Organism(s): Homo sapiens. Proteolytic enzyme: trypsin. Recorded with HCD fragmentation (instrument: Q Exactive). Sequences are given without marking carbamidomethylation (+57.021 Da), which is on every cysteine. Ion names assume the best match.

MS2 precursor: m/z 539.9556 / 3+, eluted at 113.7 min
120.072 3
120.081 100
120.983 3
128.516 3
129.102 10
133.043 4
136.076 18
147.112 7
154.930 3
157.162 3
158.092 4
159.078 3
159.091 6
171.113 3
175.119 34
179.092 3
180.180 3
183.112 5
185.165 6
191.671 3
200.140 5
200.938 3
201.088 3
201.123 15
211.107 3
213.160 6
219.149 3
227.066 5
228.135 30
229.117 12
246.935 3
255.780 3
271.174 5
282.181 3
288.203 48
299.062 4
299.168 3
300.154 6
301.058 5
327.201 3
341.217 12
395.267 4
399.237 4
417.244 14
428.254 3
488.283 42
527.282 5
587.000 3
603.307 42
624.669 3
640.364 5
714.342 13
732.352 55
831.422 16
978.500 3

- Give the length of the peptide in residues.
  It contains 14 residues.

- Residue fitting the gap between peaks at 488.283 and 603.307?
  The distance between the peaks is 115.024, which fits the residue mass of aspartate (D), 115.027.

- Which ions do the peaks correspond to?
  {"y1": 175.119, "y2": 288.203, "y3": 417.244, "y4": 488.283, "y5": 603.307, "y6": 732.352, "y7": 831.422, "y8": 978.500, "b2": 228.135, "b3": 341.217, "b6": 640.364, "y1-17": 158.092, "y2-17": 271.174, "y3-18": 399.237, "y6-18": 714.342, "b2-17": 211.107, "a2": 200.140, "internal-LV-28": 185.165, "internal-EA": 201.088, "internal-VE-28": 201.123, "internal-LV": 213.160, "internal-VE": 229.117, "internal-VEA": 300.154, "internal-NLV": 327.201, "imm(F)": 120.081}

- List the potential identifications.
  LNLVEAFVEDAELR
Chance of being right: 0.99
Other candidates: none

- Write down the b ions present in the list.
  b2, b3 and b6.